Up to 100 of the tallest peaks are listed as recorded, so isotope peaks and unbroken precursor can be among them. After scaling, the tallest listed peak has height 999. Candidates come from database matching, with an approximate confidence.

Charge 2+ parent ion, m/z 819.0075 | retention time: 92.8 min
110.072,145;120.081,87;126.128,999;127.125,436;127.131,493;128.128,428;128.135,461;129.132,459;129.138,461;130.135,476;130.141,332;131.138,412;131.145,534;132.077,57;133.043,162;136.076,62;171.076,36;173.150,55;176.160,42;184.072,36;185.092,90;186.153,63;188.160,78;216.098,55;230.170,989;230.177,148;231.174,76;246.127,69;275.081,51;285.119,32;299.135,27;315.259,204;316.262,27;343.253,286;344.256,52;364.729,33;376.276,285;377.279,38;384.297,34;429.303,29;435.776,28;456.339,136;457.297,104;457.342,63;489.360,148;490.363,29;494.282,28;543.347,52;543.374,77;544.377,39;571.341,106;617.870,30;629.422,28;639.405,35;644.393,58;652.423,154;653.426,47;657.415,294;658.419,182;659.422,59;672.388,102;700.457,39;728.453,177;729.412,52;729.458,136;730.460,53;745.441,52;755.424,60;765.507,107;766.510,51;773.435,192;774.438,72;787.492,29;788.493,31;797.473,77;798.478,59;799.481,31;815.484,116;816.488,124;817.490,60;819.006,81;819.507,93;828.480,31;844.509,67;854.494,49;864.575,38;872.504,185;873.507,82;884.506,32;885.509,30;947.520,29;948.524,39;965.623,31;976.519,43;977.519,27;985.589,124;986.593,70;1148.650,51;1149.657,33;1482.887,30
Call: (tmt)-LNNTTVLYLK(tmt)
Estimated confidence: 0.99
Modified residues: a TMT 6/10/11-plex tag on the N-terminus and a TMT 6/10/11-plex tag on K10
Intensity explained: 73%
Backbone bonds with an ion: 9 of 9
Peak assignments: reporter = 126.13, whole tag = 230.17, reporter = 131.15, reporter = 127.13, reporter = 130.14, reporter = 128.14, reporter = 129.14, reporter = 129.13, reporter = 127.13, reporter = 128.13, reporter = 131.14, reporter = 130.14, b1+ = 343.25, y1+ = 376.28, a1+ = 315.26, b5+ = 773.44, b6+ = 872.50, y3+ = 652.42, y2+ = 489.36, b7+ = 985.59, y4+ = 765.51, b3+ = 571.34, b2+ = 457.30, b4+ = 672.39, prec++ isotope = 819.51, b6+ isotope = 873.51, prec++ = 819.01, whole tag isotope = 231.17, b5+ isotope = 774.44, b7+ isotope = 986.59, a6+ = 844.51, immonium Y = 136.08, b5-H2O+ = 755.42, a4+ = 644.39, b1+ isotope = 344.26, a3+ = 543.35, a5+ = 745.44, y4+ isotope = 766.51, b8+ = 1148.65, b6-H2O+ = 854.49, y3+ isotope = 653.43, y1+ isotope = 377.28, y5+ = 864.58, b8+ isotope = 1149.66, y6+ = 965.62, a2+ = 429.30, y2+ isotope = 490.36, a1+ isotope = 316.26

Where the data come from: The biological material was derived from Homo sapiens. For digestion, trypsin was used. Tandem mass spectra were obtained on Q Exactive HF by means of HCD fragmentation.